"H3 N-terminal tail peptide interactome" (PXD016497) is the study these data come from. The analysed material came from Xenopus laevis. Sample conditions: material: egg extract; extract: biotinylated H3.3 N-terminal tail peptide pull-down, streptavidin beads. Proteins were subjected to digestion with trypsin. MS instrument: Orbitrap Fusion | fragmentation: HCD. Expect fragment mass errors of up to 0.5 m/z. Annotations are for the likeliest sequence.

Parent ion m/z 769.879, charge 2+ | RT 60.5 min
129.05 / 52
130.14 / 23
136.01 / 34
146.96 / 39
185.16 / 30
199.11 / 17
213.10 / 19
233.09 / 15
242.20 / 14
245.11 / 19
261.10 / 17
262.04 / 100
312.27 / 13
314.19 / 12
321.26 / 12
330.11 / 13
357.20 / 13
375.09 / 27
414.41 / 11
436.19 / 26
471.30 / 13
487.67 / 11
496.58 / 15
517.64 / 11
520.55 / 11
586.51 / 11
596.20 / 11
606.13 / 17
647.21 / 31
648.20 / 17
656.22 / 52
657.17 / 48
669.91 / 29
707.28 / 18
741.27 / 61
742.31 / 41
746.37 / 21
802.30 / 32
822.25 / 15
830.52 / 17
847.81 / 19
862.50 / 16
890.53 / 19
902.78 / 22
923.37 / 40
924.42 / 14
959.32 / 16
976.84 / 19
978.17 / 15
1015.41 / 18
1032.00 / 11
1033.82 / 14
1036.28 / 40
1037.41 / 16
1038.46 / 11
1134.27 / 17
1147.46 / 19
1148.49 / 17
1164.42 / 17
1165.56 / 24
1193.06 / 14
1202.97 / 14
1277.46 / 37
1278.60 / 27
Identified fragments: 146.96: y1+; 436.19: y4+; 606.13: y6+; 707.28: y7+; 822.25: y8+; 923.37: y9+; 1036.28: y10+; 1164.42: y11+; 1277.46: y12+; 262.04: b2+; 375.09: b3+; 129.05: y1-H2O+; 1147.46: y11-NH3+; 924.42: y9+ isotope; 1037.41: y10+ isotope; 1148.49: y11-NH3+ isotope; 1278.60: y12+ isotope
Putative IDs: {"NM(ox)LQITDTGIGMTK": "high"}
Theoretical neutral mass: 1537.7480 Da
Share of listed intensity explained: 35%
Measured neutral mass: 1537.743 Da